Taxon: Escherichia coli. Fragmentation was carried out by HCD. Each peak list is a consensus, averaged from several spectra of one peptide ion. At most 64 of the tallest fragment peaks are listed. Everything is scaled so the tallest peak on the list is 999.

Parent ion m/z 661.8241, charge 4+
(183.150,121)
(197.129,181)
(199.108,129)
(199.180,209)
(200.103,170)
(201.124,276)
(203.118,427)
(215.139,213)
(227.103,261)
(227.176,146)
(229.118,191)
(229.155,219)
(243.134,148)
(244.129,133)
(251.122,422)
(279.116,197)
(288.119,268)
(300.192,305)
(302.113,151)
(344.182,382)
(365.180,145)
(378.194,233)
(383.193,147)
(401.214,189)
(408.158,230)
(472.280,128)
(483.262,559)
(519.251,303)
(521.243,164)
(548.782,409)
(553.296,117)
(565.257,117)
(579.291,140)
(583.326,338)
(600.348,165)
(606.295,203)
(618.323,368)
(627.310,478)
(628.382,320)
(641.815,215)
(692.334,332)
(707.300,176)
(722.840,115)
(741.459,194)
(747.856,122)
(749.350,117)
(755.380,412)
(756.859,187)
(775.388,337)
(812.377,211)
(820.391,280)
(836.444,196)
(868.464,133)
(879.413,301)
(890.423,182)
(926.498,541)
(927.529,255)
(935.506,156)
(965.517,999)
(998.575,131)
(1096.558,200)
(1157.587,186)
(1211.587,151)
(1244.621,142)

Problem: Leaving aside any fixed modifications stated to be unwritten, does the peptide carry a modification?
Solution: No modifications to list.

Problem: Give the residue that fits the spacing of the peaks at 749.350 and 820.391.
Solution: Observed difference: 71.041. Matching residue: alanine (A). Residue mass: 71.037.

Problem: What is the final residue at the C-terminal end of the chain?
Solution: Arginine, symbol R.

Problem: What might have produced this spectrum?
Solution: {"FMELIDALAQETADMPLHVQTDR": "99%"}

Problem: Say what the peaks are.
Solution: 519.251 -> y4, 618.323 -> y5, 755.380 -> y6, 378.194 -> y6^2, 868.464 -> y7, 965.517 -> y8, 483.262 -> y8^2, 1096.558 -> y9, 548.782 -> y9^2, 1211.587 -> y10, 606.295 -> y10^2, 641.815 -> y11^2, 692.334 -> y12^2, 756.859 -> y13^2, 279.116 -> b2, 408.158 -> b3, 521.243 -> b4, 749.350 -> b6, 820.391 -> b7, 747.856 -> y13-18^2, 812.377 -> y14-17^2, 251.122 -> a2, 199.180 -> internal-LI-28, 200.103 -> internal-AQ, 201.124 -> internal-ID-28, 215.139 -> internal-EL-28, 227.176 -> internal-LI, 229.118 -> internal-ID, 243.134 -> internal-EL, 288.119 -> internal-TAD

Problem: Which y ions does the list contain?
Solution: y4, y5, y6, y7, y8, y9, y10, y11, y12 and y13.

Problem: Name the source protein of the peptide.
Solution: DNA helicase II (uvrD, P03018), residues 461 to 483.